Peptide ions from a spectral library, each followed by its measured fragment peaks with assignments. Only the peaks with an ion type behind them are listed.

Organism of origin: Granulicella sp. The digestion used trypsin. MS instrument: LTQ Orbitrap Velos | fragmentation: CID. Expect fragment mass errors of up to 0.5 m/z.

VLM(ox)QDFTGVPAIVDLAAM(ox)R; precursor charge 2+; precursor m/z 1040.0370
(603.35 : 3) [b5] (692.38 : 7) [y6] (693.35 : 2) [y6 isotope] (791.45 : 9) [y7] (833.40 : 5) [b7-H2O] (851.45 : 4) [b7] (890.58 : 3) [b8-H2O] (904.53 : 3) [y8] (908.49 : 5) [b8] (979.57 : 3) [a9]
(989.42 : 20) [b9-H2O] (990.42 : 15) [b9-H2O isotope] (1007.52 : 47) [b9] (1008.59 : 37) [b9 isotope] (1072.60 : 100) [y10] (1073.61 : 50) [y10 isotope] (1171.79 : 5) [y11] (1172.68 : 3) [y11 isotope] (1228.76 : 16) [y12] (1229.81 : 7) [y12 isotope]
(1288.64 : 3) [b12] (1329.86 : 10) [y13] (1330.83 : 6) [y13 isotope] (1387.69 : 3) [b13] (1476.86 : 4) [y14] (1477.88 : 3) [y14 isotope]
Probability correct: 99%

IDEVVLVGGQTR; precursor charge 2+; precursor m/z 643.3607
(229.05 : 3) [b2] (276.16 : 3) [y2] (358.11 : 5) [b3] (404.28 : 3) [y3] (443.24 : 7) [y4-H2O] (457.23 : 10) [b4] (461.30 : 29) [y4] (500.26 : 5) [y5-H2O] (518.32 : 100) [y5] (519.39 : 6) [y5 isotope]
(528.38 : 6) [a5] (538.36 : 4) [b5-H2O] (556.32 : 20) [b5] (617.34 : 42) [y6] (618.40 : 4) [y6 isotope] (634.36 : 5) [precursor-H2O 2+] (651.35 : 3) [b6-H2O] (669.39 : 27) [b6] (670.38 : 3) [b6 isotope] (712.37 : 4) [y7-H2O]
(730.46 : 45) [y7] (731.45 : 5) [y7 isotope] (740.45 : 5) [a7] (750.54 : 5) [b7-H2O] (768.42 : 63) [b7] (769.44 : 10) [b7 isotope] (825.43 : 22) [b8] (826.47 : 3) [b8 isotope] (829.52 : 27) [y8] (830.58 : 5) [y8 isotope]
(882.45 : 4) [b9] (928.60 : 3) [y9] (1010.56 : 5) [b10] (1111.71 : 4) [b11]
Probability correct: 99%